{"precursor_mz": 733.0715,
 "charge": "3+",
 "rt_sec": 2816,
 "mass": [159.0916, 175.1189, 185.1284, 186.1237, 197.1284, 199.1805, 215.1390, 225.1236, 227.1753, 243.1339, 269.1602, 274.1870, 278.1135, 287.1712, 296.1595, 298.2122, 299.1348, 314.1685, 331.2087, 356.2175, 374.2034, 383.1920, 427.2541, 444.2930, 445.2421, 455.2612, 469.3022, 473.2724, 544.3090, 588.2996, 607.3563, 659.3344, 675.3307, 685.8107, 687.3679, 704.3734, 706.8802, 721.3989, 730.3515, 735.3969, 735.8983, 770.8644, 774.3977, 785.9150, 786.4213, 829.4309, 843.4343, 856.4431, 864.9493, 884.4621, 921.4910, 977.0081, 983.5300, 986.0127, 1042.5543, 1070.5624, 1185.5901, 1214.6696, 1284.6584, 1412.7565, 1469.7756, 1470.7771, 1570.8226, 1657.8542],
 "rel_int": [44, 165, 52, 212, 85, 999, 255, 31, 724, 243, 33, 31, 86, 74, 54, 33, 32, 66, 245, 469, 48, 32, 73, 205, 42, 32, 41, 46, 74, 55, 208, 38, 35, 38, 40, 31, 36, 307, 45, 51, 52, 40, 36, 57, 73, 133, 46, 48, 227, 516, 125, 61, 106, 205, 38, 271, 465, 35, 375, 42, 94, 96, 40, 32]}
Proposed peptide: LLEIASTGKVDSVYNYLGVR
Conf.: confident
Modifications: none
Theoretical neutral mass: 2196.1790 Da
Error: +6.2 ppm
Share of listed intensity explained: 91%
Bonds covered: 19 of 19
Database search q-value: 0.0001
Protein: Pyruvate flavodoxin/ferredoxin oxidoreductase domain protein (Cthe_2392, A3DI15)
Location: 374-393
Observed mass: 2196.193 Da
Order not fixed by the main ion series: none
Annotated peaks:
175.1189  y1
185.1284  internal IA
186.1237  internal GK
199.1805  a2
215.1390  internal LE-CO
225.1236  internal LE-H2O
227.1753  b2
243.1339  internal LE
269.1602  internal TGK-H2O
274.1870  y2
278.1135  internal YN
287.1712  internal TGK
296.1595  internal EIA-H2O
314.1685  internal EIA
331.2087  y3
356.2175  b3
374.2034  internal STGK
427.2541  internal LEIA
444.2930  y4
469.3022  b4
607.3563  y5
704.3734  y6-NH3
706.8802  y12++
721.3989  y6
735.3969  y13++
735.8983  y13++ M+1
785.9150  y14++
786.4213  y14++ M+1
829.4309  y15++
856.4431  y16-NH3++
864.9493  y16++
884.4621  y7
921.4910  y17++
977.0081  y18-H2O++
983.5300  y8
986.0127  y18++
1042.5543  y19++
1070.5624  y9
1185.5901  y10
1214.6696  b12
1284.6584  y11
1412.7565  y12
1469.7756  y13
1470.7771  y13 M+1
1570.8226  y14
1657.8542  y15

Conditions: The sample: organism: SEM1b microbial consortium (Ruminiclostridium thermocellum, Coprothermobacter proteolyticus, Methanothermobacter thermautotrophicus and others); material: cells from culture; medium: spruce cellulose medium; time: 23 h. Digested with trypsin. Instrument used: Q Exactive. Fragmentation used: HCD.